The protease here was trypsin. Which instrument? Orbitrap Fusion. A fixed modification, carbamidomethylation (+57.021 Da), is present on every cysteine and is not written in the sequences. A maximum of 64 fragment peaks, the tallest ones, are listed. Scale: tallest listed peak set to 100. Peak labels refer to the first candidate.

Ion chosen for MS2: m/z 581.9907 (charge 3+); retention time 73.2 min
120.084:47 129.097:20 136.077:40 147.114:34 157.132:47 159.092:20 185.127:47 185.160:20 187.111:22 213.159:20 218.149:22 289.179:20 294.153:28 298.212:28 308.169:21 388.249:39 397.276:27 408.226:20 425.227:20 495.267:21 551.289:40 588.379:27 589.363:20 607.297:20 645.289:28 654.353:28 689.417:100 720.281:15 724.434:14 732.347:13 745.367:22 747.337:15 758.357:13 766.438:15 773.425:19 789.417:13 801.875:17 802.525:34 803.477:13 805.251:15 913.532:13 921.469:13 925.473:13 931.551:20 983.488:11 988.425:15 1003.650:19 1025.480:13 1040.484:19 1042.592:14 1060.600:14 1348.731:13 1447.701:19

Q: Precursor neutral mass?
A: Computed: 1742.950 Da. Method: (m/z − 1.00728) × 3.

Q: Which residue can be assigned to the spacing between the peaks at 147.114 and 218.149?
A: The step is 71.035; alanine (A) has residue mass 71.037 and matches it.

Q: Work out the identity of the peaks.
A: 147.114 (y1); 157.132 (a2); 185.127 (b2); 218.149 (y2); 298.212 (b3); 388.249 (y4); 397.276 (b4); 588.379 (y6); 689.417 (y7); 913.532 (y9-H2O); 931.551 (y9); 1042.592 (y10-H2O); 1060.600 (y10)

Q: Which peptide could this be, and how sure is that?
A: AILVESAEELTSLAVAK
Est. probability: 99%

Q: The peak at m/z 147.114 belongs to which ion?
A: Ion: y1. m/z: 147.114. Corresponds to the last residue (K), charge 1+.

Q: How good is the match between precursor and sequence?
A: Since the calculated m/z is 581.9961, the error works out to -9.3 ppm.

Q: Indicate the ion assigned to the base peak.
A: You are looking at y7 at m/z 689.417, which corresponds to the last 7 residues (TSLAVAK), charge 1+.